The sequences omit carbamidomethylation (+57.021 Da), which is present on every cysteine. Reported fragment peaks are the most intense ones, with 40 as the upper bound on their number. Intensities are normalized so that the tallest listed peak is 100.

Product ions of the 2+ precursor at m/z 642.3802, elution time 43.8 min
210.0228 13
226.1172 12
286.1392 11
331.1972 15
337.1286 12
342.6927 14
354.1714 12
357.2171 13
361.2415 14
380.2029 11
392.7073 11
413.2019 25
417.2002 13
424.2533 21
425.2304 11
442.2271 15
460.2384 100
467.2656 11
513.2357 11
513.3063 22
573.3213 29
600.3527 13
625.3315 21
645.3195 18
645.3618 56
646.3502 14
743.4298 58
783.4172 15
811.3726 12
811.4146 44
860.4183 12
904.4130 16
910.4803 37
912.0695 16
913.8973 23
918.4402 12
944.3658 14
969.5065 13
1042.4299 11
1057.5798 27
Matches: {"LLNTVGILPTDK": "good, 90%"}
Mods: none
Molecular formula: C58H102N14O18
Theoretical neutral mass: 1282.7497 Da
Precursor error: -3.0 ppm
Intensity explained: 30%
Bonds covered: 4 of 11
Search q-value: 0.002
Neutral mass: 1282.746 Da
Order not fixed by the main ion series: N3-V5, G6-I7, P9-K12
Peak identities:
210.0228 13 ?
226.1172 12 ?
286.1392 11 ?
331.1972 15 ?
337.1286 12 ?
342.6927 14 ?
354.1714 12 ?
357.2171 13 ?
361.2415 14 ?
380.2029 11 ?
392.7073 11 ?
413.2019 25 ?
417.2002 13 ?
424.2533 21 b(4)-H2O
425.2304 11 ?
442.2271 15 y(4)-H2O
460.2384 100 y(4)
467.2656 11 ?
513.2357 11 ?
513.3063 22 ?
573.3213 29 y(5)
600.3527 13 ?
625.3315 21 ?
645.3195 18 ?
645.3618 56 ?
646.3502 14 ?
743.4298 58 y(7)
783.4172 15 ?
811.3726 12 ?
811.4146 44 ?
860.4183 12 ?
904.4130 16 ?
910.4803 37 ?
912.0695 16 ?
913.8973 23 ?
918.4402 12 ?
944.3658 14 ?
969.5065 13 ?
1042.4299 11 ?
1057.5798 27 y(10)

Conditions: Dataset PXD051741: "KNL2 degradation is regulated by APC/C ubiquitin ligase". Taxon: Arabidopsis thaliana. Conditions of this sample: extract: IgG bead affinity purification, in-gel tryptic digest. Proteins were cut into peptides with trypsin. The mass spectrometer was maXis.